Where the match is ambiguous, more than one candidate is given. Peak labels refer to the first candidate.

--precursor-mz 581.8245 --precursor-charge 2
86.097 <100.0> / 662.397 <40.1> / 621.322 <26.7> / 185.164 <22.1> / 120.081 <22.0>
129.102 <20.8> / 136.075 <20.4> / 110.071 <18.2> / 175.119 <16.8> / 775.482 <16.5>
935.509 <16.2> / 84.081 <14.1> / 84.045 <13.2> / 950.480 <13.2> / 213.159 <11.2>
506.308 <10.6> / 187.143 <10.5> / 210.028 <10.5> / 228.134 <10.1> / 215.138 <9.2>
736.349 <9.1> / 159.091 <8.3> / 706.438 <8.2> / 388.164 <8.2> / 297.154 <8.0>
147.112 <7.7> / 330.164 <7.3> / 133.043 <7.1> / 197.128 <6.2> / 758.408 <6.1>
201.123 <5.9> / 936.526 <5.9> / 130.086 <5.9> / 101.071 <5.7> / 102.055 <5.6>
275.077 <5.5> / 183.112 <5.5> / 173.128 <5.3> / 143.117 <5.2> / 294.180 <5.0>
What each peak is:
ion	m/z
y1 +R	175.119
y4 +AFI	506.308
y6 +GV	662.397
y7 +L	775.482
y8 +C[Carbamidomethyl]	935.509
b2 +IN	228.134
b3 +C[Carbamidomethyl]	388.164
immonium L/I	86.097
immonium F	120.081
immonium C(cam)	133.043
Match: INC[Carbamidomethyl]LGVAFIR
Estimated confidence: firm
Competing matches: none found
Modifications: carbamidomethylation on C3
Chemical formula: C52H87N15O13S
Monoisotopic mass: 1161.6328 Da
Explained intensity: 45%
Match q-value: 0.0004
From protein: Uncharacterized protein (TGGT1_311890, S7W1V1)
Residues: 275-284
Organism: Toxoplasma gondii
Observed mass: 1161.634 Da

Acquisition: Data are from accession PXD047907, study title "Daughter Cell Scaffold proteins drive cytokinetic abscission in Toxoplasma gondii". The biological source of the sample is Toxoplasma gondii GT1. Sample details: material: tachyzoites. Protease: trypsin. Spectra from Q Exactive.